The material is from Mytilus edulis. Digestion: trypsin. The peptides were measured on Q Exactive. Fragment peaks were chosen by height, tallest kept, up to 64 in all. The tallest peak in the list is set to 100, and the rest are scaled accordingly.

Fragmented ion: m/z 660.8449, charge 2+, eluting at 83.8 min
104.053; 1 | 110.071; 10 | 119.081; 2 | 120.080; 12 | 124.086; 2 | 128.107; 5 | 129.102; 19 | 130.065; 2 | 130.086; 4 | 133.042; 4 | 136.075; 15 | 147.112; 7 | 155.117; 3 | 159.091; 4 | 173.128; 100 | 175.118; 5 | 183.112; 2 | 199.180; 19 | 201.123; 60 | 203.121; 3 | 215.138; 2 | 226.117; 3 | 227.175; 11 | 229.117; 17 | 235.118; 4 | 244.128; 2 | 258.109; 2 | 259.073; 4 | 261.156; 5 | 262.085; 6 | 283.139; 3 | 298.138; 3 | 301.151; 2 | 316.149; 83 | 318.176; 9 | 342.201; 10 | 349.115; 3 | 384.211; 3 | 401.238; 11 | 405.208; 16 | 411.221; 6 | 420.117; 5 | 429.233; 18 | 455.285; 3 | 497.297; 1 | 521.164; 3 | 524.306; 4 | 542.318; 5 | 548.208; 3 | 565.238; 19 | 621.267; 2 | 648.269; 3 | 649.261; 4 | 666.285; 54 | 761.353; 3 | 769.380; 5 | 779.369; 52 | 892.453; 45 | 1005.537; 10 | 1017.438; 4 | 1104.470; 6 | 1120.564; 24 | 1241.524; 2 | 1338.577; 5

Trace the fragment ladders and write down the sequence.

The precursor sits at m/z 660.8449 with charge 2+, so the neutral mass is 1319.675 Da.

y ions, from the C-terminus, starting at water plus a proton (19.018):
y1 147.112: +128.094 = K
y2 261.156: +114.044 = N
y3 318.176: +57.020 = G
y4 405.208: +87.032 = S
y5 565.238: +160.030 = C(+57.02)
y6 666.285: +101.047 = T
y7 779.369: +113.084 = L/I
y8 892.453: +113.084 = L/I
y9 1005.537: +113.084 = L/I
y10 1120.564: +115.027 = D
The last y ion falls 200.12 short of MH+, which corresponds to possibly L/I + S, or T + V (order not shown)

b series | from N-terminus | start H+ (1.007):
b2 201.123: +200.116 = possibly L/I + S, or T + V (order not shown)
b3 316.149: +115.026 = D
b4 429.233: +113.084 = L/I
b5 542.318: +113.085 = L/I

That gives (200.116 Da)DLLLTC(cam)SGNK; these steps do not settle the rest. L = Leu or Ile.

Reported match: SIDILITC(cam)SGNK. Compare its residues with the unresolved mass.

Gap 200.116 -> SI (200.116)
Its calculated mass is 1319.676 Da, and the precursor gives 1319.675.

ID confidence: 0.99
Annotated peaks: 129.102 is y1-H2O, 130.086 is y1-NH3, 133.042 is Imm-C(cam), 147.112 is y1, 173.128 is a2, 183.112 is b2-H2O, 199.180 is internal IL-CO, 201.123 is b2, 215.138 is internal IT, 227.175 is internal IL, 229.117 is internal ID, 244.128 is y2-NH3, 261.156 is y2, 262.085 is internal TC(cam), 298.138 is b3-H2O, 301.151 is y3-NH3, 316.149 is b3, 318.176 is y3, 342.201 is internal IDI, 349.115 is internal TC(cam)S, 401.238 is a4, 405.208 is y4, 411.221 is b4-H2O, 429.233 is b4, 455.285 is internal IDIL, 524.306 is b5-H2O, 542.318 is b5, 548.208 is y5-NH3, 565.238 is y5, 648.269 is y6-H2O, 649.261 is y6-NH3, 666.285 is y6, 761.353 is y7-H2O, 779.369 is y7, 892.453 is y8, 1005.537 is y9, 1120.564 is y10